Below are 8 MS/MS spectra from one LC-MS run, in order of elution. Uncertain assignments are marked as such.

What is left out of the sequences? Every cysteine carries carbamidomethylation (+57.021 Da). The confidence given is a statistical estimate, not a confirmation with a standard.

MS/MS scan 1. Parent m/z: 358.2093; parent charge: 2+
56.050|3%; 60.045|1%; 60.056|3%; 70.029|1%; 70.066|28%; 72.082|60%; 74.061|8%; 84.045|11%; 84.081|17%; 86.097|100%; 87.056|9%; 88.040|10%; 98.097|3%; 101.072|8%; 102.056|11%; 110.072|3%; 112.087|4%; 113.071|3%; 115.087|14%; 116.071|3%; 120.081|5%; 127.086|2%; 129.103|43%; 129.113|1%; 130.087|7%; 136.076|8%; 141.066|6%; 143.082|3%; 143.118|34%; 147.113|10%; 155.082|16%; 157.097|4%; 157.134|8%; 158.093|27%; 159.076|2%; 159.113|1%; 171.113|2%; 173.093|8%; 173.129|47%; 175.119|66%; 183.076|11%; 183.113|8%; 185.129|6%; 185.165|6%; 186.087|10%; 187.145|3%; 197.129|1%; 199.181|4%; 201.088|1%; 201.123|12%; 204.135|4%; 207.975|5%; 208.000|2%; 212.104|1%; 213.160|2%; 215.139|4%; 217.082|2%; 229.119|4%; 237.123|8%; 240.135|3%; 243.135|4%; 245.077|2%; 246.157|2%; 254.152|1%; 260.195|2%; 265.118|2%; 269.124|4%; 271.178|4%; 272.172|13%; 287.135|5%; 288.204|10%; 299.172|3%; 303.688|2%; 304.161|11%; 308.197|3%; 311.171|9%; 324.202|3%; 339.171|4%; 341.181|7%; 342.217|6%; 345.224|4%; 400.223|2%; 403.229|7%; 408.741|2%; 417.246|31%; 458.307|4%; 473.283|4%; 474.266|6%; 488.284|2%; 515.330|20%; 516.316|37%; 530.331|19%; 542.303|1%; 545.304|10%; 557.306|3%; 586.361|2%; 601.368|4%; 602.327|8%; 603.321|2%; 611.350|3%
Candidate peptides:
* IGGALER (likely, 75%)
* LGGALER (long shot, 10%)
Assignments, taking the likeliest candidate:
- y1, 175.119
- y2, 304.161
- y3, 417.246
- y4, 488.284
- y5, 545.304
- y6, 602.327
- b2, 171.113
- b4, 299.172
- y1-NH3, 158.093
- y2-NH3, 287.135
- y3-NH3, 400.223
- a2, 143.118
- a4, 271.178
- internal-GGA, 186.087
- immonium E-H2O, 84.045
- immonium L/I, 86.097
- immonium E, 102.056
- immonium R-NH3, 112.087
- immonium R, 129.113

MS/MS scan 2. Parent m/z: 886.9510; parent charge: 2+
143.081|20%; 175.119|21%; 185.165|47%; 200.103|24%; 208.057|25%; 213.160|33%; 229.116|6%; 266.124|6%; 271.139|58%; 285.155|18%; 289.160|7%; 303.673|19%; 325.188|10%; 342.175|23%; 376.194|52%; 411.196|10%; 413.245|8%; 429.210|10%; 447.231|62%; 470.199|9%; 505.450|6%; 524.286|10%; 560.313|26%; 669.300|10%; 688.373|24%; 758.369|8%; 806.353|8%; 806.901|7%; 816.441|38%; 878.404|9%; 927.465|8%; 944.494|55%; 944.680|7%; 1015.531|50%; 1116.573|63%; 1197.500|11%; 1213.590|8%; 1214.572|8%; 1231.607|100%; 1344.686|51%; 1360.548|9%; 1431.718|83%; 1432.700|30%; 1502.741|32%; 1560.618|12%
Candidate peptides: none found

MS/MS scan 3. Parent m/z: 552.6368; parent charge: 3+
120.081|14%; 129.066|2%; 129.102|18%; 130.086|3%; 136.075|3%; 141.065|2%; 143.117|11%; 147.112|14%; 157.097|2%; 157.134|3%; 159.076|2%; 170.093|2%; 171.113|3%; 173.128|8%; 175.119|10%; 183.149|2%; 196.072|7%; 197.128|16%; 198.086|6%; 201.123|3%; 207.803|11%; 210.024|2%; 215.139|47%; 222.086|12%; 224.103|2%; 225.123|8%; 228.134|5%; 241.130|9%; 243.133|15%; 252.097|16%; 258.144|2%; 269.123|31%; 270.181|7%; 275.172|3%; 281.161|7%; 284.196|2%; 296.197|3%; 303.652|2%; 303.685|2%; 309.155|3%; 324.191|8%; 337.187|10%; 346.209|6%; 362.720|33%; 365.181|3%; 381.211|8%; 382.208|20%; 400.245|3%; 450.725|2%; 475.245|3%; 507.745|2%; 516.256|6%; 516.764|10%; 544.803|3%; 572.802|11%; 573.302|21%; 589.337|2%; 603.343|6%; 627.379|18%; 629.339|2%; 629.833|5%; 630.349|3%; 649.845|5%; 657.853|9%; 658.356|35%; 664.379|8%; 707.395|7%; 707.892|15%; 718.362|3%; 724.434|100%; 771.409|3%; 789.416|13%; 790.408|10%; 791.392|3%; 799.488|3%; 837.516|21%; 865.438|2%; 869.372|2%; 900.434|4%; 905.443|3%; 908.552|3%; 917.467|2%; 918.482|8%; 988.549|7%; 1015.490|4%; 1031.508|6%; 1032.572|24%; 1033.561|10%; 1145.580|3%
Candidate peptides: unidentified

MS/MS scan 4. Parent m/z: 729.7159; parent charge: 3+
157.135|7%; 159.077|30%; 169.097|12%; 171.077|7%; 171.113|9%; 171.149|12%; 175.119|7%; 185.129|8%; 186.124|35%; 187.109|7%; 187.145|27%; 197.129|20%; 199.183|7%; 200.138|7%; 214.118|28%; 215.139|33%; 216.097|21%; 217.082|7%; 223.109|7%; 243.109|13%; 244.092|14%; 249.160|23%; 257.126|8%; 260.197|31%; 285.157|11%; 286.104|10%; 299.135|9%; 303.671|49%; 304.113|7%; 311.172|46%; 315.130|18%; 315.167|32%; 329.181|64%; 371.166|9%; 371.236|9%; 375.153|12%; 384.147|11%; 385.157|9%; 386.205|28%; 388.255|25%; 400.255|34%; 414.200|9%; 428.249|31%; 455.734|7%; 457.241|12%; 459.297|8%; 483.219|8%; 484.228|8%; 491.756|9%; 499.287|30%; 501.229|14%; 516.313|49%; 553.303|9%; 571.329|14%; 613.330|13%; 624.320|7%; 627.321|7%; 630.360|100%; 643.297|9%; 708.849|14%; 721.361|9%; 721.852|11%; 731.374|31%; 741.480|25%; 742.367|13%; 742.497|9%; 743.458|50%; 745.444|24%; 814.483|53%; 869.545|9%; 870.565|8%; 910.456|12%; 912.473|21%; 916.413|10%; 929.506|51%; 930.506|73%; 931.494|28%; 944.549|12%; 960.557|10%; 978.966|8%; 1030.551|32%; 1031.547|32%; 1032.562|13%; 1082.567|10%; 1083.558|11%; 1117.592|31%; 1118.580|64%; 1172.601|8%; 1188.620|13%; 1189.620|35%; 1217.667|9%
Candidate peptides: no peptide assigned

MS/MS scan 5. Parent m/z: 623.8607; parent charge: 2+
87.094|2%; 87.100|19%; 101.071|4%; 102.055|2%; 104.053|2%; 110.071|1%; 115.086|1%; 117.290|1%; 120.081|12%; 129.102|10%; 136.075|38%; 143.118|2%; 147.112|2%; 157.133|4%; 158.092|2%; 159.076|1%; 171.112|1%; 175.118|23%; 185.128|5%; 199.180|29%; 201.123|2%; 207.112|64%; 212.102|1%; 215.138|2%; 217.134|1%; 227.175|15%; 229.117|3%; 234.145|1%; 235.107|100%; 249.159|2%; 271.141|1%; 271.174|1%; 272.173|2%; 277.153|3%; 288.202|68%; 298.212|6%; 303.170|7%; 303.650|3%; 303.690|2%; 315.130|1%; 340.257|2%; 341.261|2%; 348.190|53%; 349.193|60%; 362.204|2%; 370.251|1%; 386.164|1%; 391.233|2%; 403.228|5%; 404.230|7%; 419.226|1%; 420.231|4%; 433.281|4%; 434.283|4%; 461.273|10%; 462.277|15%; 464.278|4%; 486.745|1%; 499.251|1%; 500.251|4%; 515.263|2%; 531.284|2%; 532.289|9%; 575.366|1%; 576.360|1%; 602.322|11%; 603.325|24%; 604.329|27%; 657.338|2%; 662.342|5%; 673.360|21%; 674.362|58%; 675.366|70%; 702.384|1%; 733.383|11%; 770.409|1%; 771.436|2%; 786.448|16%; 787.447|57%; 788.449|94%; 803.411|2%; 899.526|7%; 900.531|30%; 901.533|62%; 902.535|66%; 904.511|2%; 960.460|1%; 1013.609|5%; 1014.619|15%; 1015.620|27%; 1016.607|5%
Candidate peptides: not identified

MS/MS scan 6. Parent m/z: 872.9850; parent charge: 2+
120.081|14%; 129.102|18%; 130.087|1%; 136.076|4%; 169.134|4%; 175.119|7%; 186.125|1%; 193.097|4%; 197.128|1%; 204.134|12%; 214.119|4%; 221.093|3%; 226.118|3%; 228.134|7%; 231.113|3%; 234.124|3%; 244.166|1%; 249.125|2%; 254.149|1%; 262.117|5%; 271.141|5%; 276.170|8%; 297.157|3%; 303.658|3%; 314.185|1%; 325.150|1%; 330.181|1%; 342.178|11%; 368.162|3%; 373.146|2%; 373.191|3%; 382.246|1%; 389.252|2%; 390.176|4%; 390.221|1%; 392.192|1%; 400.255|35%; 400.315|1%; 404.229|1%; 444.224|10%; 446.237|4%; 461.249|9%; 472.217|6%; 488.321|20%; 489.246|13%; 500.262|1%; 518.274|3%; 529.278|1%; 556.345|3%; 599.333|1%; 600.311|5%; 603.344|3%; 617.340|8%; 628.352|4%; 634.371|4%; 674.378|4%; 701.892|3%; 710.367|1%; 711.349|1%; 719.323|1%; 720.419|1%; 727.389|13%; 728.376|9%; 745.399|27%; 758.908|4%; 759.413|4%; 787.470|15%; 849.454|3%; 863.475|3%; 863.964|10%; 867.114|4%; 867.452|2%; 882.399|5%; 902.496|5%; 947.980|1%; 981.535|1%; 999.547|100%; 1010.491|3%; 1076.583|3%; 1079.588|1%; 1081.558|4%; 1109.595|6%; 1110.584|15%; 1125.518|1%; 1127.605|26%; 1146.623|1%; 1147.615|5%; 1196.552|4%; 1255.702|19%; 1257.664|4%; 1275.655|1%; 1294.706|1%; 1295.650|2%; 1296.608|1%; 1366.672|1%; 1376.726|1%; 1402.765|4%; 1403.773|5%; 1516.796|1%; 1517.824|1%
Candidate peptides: none found
A peptide near this m/z would explain some peaks: AGVNFKQPDLADVLTR, 2+, precursor 872.48. Ions: y1 175.119, b3 228.134, b4 342.178, y3 389.252, y4 488.321, b5 489.246, y5 603.344, b6 617.340, b7 745.399, y7 787.470, y8 902.496, y9 999.547, y10 1127.605, y11 1255.702, y12 1402.765

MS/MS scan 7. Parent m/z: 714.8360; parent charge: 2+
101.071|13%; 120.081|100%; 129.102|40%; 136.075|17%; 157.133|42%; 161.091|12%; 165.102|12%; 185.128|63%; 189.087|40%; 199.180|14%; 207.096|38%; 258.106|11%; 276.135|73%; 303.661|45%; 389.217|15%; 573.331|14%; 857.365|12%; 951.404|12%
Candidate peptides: unknown

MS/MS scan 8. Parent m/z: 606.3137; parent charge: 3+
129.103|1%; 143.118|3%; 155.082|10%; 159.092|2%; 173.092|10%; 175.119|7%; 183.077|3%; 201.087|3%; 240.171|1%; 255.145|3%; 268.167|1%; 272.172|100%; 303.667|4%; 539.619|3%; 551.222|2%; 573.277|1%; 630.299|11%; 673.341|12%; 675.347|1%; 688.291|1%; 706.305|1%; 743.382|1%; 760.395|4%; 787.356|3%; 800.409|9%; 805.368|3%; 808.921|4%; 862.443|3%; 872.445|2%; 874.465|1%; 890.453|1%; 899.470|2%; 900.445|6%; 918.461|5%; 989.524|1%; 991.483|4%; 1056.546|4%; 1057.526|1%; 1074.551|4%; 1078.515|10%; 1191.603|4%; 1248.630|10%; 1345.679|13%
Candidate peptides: no confident match

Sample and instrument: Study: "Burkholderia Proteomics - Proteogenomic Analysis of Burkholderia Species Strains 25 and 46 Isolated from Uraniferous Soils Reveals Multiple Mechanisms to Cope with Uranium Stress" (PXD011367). This sample is of Burkholderia sp. H5.7(2011) origin. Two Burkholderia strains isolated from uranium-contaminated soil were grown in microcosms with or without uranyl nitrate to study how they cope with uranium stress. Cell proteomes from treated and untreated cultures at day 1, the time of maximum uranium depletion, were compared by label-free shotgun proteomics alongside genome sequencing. Recorded for this sample: strain: SRS-46; genome: SAMN08567954; material: cells; treatment: uranyl nitrate; dose: 1000 µM uranium; time: 1 day; medium: 4 M medium with 0.04% yeast extract. The protein sample was treated with trypsin for digestion. The peptides were measured on Q Exactive.